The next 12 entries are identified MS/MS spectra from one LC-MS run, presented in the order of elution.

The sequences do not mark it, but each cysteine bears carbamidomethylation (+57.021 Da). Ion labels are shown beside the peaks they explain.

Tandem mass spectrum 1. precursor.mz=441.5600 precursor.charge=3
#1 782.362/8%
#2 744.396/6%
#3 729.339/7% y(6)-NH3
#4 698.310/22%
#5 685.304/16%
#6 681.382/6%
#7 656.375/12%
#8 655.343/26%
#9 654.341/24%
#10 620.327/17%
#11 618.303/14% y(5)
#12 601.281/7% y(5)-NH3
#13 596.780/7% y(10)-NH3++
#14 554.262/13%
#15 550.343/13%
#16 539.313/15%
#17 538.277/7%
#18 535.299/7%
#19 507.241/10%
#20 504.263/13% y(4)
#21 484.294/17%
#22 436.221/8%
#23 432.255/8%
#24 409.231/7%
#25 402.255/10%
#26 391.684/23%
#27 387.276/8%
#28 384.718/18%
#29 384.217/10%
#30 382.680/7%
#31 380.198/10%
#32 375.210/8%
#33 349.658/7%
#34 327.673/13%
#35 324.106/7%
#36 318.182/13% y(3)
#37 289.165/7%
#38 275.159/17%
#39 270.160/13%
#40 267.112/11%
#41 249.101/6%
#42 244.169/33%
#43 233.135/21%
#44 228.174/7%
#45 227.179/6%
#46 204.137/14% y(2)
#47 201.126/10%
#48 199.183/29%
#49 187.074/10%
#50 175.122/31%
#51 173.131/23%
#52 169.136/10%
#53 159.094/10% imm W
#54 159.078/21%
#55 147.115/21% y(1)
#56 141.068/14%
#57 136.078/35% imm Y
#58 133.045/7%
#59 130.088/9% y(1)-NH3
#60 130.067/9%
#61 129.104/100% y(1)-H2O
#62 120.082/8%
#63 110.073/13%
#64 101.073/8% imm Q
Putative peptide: LKDGYQNWNGK
Confidence: 99%
Competing matches: n/a
Modified residues: none

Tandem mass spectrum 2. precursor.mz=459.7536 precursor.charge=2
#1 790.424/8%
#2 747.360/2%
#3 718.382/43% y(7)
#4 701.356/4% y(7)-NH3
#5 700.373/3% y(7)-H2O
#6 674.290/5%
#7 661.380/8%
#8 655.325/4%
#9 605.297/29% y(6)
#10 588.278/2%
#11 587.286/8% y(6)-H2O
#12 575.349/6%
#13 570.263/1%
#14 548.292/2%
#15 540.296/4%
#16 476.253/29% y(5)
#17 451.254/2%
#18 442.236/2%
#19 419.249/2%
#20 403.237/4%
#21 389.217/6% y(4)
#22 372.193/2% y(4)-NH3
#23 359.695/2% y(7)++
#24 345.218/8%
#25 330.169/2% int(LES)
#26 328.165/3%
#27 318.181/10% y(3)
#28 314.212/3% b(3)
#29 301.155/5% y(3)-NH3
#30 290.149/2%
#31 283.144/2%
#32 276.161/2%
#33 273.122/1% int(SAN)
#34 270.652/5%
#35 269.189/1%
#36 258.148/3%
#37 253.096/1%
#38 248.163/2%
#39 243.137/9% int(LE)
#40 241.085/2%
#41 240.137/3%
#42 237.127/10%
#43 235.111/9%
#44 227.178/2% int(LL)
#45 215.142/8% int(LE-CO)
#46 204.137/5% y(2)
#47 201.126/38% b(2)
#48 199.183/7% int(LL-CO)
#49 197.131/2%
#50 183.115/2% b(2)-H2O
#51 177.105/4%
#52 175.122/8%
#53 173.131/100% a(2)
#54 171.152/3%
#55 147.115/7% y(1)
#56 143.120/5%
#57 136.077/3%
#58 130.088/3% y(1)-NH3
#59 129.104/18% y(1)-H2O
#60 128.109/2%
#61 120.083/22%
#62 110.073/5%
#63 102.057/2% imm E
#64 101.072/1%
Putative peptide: SLLESANGK
Confidence: 99%
Competing matches: n/a
Modified residues: none; Source protein: Phosphoglycerate kinase (pgk, A0A5F0N648)

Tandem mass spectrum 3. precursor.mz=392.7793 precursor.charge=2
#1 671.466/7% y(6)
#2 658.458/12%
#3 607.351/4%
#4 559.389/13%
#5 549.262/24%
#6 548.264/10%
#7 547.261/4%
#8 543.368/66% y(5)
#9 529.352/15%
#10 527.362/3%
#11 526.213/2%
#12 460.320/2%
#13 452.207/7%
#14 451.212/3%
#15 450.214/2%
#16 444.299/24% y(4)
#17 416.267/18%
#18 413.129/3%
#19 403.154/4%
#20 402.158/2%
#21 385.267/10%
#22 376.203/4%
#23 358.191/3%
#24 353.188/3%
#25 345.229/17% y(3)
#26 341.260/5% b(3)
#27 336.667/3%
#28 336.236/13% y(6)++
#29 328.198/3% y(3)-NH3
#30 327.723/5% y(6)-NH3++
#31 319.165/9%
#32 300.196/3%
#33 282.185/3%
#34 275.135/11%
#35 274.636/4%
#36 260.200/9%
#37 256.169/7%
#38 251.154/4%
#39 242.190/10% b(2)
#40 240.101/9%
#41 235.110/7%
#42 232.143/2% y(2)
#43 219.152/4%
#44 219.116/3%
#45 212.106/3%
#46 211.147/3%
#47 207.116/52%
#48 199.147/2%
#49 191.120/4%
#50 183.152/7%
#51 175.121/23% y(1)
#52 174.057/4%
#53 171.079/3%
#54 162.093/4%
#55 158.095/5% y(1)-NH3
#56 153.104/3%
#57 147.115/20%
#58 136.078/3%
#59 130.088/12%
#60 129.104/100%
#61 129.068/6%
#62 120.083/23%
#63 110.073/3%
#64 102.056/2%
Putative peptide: IKVVIGR
Confidence: 99%
Competing matches: n/a
Modified residues: none

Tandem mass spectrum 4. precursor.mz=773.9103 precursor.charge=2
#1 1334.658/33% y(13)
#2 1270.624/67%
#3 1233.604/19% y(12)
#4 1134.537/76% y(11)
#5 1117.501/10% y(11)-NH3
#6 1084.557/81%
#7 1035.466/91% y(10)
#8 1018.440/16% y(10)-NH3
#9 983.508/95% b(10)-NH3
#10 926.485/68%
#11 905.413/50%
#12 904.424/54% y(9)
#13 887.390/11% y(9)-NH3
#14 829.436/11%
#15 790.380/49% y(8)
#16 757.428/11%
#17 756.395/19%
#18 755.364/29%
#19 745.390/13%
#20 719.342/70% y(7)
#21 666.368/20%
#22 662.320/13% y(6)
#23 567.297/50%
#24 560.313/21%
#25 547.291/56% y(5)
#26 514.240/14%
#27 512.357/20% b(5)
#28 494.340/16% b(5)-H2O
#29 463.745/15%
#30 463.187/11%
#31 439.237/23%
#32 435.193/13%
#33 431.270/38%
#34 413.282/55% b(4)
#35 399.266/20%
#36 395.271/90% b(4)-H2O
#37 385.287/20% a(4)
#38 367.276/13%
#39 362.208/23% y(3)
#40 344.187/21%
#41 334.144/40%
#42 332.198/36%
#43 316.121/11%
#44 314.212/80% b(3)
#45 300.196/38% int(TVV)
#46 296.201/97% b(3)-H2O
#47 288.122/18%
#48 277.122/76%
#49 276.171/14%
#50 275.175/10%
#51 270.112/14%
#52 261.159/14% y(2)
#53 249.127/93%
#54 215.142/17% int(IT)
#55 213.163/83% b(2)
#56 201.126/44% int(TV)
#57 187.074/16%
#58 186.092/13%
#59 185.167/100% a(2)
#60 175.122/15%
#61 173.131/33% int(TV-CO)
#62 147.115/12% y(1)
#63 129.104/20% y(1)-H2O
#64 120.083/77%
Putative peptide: VITVVMNAGDGQTNK
Confidence: 99%
Competing matches: n/a
Modified residues: none; Source protein: serine-type D-Ala-D-Ala carboxypeptidase (CKN69_02330, A0A2R8A463)
Likely co-fragmented peptide: FEGETGPYVQYTR (2+, m/z 773.88): 175.122 = y(1); 276.171 = y(2); 277.122 = b(2); 334.144 = b(3); 439.237 = y(3); 463.187 = b(4); 567.297 = y(4); 666.368 = y(5); 829.436 = y(6); 926.485 = y(7); 1084.557 = y(9); 1270.624 = y(11)

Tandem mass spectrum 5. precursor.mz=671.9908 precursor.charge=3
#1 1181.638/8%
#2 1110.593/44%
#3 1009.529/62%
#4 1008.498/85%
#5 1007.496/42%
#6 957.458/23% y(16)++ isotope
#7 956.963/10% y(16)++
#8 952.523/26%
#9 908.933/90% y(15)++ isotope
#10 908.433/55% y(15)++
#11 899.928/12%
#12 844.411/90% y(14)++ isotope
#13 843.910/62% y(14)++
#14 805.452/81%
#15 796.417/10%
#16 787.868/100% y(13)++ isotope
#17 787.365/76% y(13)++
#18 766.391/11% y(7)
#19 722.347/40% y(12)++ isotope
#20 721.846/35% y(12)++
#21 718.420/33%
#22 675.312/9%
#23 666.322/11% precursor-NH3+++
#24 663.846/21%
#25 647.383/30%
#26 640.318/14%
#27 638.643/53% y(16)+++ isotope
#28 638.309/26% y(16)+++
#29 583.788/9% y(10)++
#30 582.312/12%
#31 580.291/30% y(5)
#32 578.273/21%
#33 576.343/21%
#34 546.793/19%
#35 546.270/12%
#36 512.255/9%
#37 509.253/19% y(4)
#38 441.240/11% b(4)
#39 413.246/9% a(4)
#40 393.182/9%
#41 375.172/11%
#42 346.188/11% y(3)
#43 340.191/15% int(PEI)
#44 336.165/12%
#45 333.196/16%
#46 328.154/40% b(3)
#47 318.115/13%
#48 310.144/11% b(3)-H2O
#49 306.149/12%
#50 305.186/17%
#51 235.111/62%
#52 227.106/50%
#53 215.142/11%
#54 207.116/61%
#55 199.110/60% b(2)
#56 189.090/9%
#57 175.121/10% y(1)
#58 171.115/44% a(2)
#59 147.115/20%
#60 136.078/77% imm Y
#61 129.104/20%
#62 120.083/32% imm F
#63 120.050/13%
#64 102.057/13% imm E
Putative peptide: TPEIMFERDESVAYGNR
Confidence: 99%
Competing matches: n/a
Modified residues: none; Source protein: Ribosome-binding factor A (rbfA, A0A2R8A0H9)

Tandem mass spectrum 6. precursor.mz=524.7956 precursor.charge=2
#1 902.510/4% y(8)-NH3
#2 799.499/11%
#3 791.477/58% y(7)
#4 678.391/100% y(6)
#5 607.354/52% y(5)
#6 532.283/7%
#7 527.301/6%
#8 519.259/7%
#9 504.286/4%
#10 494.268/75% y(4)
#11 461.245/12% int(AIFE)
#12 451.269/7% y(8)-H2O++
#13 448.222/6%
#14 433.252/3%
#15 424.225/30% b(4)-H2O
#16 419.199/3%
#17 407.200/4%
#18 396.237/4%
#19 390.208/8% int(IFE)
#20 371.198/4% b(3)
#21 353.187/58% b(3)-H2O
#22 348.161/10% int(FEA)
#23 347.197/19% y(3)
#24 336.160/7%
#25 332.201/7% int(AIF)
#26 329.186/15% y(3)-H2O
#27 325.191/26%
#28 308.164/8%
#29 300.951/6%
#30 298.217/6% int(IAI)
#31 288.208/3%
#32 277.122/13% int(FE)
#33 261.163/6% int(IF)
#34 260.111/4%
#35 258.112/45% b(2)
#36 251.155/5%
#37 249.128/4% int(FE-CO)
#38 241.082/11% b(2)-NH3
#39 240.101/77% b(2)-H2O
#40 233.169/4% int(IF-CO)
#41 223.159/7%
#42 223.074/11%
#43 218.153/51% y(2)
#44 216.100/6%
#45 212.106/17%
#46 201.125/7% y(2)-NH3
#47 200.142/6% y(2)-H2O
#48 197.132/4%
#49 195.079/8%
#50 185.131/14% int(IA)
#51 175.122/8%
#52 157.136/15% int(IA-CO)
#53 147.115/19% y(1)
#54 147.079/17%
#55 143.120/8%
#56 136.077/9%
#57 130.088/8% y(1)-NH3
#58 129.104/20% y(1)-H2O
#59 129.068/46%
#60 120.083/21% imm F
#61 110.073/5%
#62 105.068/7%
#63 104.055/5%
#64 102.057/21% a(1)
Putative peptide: EQIAIFEAK
Confidence: 99%
Competing matches: n/a
Modified residues: none

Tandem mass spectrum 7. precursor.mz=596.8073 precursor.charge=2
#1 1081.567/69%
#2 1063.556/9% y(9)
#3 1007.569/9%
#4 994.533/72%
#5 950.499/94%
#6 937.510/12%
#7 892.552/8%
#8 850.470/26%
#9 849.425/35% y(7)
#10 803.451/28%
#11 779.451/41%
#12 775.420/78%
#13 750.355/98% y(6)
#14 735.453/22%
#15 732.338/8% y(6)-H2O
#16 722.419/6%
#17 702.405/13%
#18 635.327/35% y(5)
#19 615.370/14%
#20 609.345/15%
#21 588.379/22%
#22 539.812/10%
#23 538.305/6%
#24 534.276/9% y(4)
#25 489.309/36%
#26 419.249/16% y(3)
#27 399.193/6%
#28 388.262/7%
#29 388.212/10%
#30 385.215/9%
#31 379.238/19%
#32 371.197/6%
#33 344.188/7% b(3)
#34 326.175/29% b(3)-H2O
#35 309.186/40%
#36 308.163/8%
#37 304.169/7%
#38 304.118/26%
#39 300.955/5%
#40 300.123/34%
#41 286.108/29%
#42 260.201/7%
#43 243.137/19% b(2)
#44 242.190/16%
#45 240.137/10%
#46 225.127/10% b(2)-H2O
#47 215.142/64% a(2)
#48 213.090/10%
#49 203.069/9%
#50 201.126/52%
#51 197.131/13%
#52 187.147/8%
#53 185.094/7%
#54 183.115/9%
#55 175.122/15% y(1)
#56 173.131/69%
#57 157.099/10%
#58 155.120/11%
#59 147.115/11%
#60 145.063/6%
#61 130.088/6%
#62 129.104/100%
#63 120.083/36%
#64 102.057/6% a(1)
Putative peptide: ELTVDTDIMR
Confidence: 99%
Competing matches: n/a
Modified residues: none; Source protein: Regulatory protein YycH domain-containing protein (CKN69_02780, A0A5F0MG99)

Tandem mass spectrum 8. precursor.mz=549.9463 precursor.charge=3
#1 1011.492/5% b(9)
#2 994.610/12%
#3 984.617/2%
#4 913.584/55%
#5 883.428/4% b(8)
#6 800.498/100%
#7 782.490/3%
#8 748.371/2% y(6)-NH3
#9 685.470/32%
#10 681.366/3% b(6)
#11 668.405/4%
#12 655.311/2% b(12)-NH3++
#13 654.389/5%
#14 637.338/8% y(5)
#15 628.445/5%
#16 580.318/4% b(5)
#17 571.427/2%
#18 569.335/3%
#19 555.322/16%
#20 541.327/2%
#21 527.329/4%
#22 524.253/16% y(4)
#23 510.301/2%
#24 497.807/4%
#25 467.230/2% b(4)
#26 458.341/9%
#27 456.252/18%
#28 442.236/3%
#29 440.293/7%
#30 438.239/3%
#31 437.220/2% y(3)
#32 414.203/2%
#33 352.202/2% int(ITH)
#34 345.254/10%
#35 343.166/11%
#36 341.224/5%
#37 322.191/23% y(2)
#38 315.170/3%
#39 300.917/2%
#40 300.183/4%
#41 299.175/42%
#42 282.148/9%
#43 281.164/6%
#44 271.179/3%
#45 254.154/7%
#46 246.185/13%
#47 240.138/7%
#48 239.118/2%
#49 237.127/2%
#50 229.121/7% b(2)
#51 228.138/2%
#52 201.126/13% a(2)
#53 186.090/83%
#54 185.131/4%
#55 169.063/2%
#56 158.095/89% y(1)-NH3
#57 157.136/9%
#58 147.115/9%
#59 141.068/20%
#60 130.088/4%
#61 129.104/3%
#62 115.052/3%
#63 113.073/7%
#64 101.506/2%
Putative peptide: DITHLTSDQLSDFR
Confidence: 99%
Competing matches: n/a
Modified residues: none; Source protein: ABC transporter ATP-binding protein (CKN69_11400, A0A2R8A104)
Likely co-fragmented peptide: NAIDGGILVVK (2+, m/z 549.84): 147.115 = y(1); 186.090 = b(2); 246.185 = y(2); 299.175 = b(3); 345.254 = y(3); 414.203 = b(4); 458.341 = y(4); 571.427 = y(5); 628.445 = y(6); 685.470 = y(7); 800.498 = y(8); 913.584 = y(9); 984.617 = y(10)

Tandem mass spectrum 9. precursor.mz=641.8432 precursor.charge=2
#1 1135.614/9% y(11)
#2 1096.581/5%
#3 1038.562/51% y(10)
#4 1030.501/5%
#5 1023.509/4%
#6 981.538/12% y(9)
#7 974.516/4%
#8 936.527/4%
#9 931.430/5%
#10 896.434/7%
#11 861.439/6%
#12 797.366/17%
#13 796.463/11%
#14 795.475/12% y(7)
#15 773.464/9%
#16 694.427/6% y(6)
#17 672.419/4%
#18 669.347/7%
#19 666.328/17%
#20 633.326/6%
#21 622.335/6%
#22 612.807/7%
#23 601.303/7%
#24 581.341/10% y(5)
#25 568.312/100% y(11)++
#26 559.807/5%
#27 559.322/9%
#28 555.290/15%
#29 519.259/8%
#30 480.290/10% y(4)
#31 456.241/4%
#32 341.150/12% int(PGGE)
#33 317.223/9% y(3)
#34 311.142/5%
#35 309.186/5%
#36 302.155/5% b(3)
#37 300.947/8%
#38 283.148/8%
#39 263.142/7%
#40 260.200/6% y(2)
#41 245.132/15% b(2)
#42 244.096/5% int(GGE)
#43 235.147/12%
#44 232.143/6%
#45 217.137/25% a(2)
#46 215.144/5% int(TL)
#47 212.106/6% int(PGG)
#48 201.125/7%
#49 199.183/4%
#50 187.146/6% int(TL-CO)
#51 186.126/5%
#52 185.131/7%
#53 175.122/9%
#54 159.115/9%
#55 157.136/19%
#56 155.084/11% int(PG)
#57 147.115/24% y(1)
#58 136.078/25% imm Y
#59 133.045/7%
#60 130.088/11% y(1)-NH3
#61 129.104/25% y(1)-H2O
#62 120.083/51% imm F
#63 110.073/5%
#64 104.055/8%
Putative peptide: FPGGETLTYGLK
Confidence: 90%
Competing matches: n/a
Modified residues: none

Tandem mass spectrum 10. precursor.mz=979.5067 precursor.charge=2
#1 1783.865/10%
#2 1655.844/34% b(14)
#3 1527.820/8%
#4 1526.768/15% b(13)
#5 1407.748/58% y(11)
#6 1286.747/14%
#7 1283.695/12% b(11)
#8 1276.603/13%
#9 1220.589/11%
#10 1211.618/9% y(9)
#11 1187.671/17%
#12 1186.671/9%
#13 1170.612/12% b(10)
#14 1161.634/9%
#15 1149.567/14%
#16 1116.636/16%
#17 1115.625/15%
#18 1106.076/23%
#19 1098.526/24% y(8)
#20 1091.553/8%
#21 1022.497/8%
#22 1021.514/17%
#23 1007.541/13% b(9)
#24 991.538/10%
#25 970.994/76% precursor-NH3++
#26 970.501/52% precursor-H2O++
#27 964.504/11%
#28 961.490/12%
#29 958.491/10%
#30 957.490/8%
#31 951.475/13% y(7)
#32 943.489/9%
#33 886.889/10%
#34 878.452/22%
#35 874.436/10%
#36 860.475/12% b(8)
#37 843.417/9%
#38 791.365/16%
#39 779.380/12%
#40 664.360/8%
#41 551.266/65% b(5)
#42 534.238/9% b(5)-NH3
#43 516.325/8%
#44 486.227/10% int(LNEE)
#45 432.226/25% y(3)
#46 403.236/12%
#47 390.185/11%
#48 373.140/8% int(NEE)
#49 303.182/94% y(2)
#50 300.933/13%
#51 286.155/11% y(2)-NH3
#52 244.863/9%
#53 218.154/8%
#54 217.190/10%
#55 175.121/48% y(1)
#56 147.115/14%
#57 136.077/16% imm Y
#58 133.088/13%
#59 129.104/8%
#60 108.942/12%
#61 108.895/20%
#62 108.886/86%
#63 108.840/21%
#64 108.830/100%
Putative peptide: GSSYRPVIFYLNEEQR
Confidence: 99%
Competing matches: n/a
Modified residues: none; Source protein: Peptide methionine sulfoxide reductase MsrA (msrA, A0AAW8REB5)

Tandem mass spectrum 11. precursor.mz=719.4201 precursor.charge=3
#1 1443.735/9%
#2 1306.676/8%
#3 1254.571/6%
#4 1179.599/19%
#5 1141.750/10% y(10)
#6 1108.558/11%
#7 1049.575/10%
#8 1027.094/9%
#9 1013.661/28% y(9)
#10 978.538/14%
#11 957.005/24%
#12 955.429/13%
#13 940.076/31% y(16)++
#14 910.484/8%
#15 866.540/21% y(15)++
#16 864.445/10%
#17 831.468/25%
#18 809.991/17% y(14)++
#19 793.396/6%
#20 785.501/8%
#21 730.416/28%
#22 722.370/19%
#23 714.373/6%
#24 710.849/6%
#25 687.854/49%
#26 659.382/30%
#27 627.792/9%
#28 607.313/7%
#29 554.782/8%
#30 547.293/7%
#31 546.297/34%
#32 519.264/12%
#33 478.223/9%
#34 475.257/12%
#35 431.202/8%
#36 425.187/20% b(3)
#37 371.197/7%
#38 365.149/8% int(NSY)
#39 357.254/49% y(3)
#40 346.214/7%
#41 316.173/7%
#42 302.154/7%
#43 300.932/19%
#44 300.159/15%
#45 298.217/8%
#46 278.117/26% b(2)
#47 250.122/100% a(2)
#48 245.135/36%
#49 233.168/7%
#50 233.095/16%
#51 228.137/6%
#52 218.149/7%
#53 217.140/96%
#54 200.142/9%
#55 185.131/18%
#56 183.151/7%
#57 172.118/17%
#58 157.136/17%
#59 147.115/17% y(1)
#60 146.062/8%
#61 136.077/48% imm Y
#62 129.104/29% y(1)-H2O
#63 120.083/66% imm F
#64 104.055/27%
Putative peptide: NYFLNSYIKPVSFLLPIK
Confidence: 90%
Competing matches: n/a
Modified residues: none; Source protein: ATP synthase subunit a (atpB, A0A2R7ZZ38)
Likely co-fragmented peptide: MLADIAVHDAAAFTALAEQAK (3+, m/z 719.71): 245.135 = b(2); 316.173 = b(3); 346.214 = y(3); 431.202 = b(4); 475.257 = y(4); 546.297 = y(5); 659.382 = y(6); 730.416 = y(7); 831.468 = y(8); 978.538 = y(9); 1049.575 = y(10); 1108.558 = b(11); 1179.599 = b(12); 1306.676 = y(13); 1443.735 = y(14)

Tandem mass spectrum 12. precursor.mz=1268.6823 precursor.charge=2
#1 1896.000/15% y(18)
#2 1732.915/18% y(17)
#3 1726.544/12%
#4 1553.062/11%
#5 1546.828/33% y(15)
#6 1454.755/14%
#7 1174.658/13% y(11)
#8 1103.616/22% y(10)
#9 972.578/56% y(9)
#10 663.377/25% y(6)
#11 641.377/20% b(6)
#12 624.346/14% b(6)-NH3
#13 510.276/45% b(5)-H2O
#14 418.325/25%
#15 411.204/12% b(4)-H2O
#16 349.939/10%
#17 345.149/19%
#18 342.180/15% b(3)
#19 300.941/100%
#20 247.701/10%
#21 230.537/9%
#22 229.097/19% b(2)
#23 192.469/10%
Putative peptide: NNISVIYSVGSDLAMPIVTSISQK
Confidence: 90%
Competing matches: n/a
Modified residues: none; Source protein: Carbamoyl-phosphate synthase small subunit (CKN69_01940, A0A5F0MX12)

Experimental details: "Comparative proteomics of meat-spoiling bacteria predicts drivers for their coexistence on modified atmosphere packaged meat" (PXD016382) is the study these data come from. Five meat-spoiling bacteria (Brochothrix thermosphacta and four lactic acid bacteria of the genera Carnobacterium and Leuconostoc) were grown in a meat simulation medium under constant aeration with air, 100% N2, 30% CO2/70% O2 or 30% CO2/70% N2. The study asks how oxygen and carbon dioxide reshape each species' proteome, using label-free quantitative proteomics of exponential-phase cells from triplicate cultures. The sample: material: bacterial cells; medium: meat simulation medium; time: exponential growth phase. Protein digestion was performed with trypsin. Measured on Q Exactive HF-X (HCD).